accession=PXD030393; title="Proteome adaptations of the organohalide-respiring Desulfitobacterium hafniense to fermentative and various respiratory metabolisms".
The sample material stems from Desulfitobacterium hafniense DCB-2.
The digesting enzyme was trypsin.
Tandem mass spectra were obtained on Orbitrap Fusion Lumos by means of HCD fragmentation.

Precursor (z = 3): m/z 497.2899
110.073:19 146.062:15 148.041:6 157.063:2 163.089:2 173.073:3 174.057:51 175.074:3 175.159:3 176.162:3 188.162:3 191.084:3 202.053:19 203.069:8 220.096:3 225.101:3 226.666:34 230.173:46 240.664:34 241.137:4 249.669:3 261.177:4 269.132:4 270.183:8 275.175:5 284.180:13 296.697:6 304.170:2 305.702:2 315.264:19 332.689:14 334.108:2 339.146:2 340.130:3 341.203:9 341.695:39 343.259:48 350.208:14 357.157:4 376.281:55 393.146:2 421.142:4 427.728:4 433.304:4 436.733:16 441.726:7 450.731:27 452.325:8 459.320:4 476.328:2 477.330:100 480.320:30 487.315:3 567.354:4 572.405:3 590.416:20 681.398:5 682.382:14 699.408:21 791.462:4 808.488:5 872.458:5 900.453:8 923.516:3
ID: (+229.16)-IHSDW(+31.99)LTK(+229.16)
Posterior probability: 90%
Molecular formula: C62[13C]8H110N14[15N]2O19 | Calculated mass: 1488.8342 Da | Mass error: +9.1 ppm | Intensity explained: 68% | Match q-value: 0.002 | Protein match: ATP-dependent Clp protease proteolytic subunit 1 (clpP1, Q250C6) | Position in protein: 141-148 | Observed mass: 1488.848 Da | Stretches of unproven order: none
Annotated peaks:
- y2, 477.330
- y1, 376.281
- b1, 343.259
- cleaved tag, 230.173
- b4^2, 341.695
- b2^2, 240.664
- b2, 480.320
- b5^2, 450.731
- y3, 590.416
- imm(H), 110.073
- a1, 315.264
- b4, 682.382
- b4-18^2, 332.689
- b3^2, 284.180
- a2, 452.325
- internal-SD, 203.069
- b5, 900.453
- b5-18^2, 441.726
- a5, 872.458
- b3-18^2, 275.175
- y4, 808.488
- b3, 567.354
- internal-SDW(+31.99), 421.142
- y2-18, 459.320
- y4-17, 791.462
- internal-HS, 225.101
- y5, 923.516
- internal-HSD, 340.130
- internal-SD-28, 175.074
- y3-18, 572.405
- internal-DW(+31.99), 334.108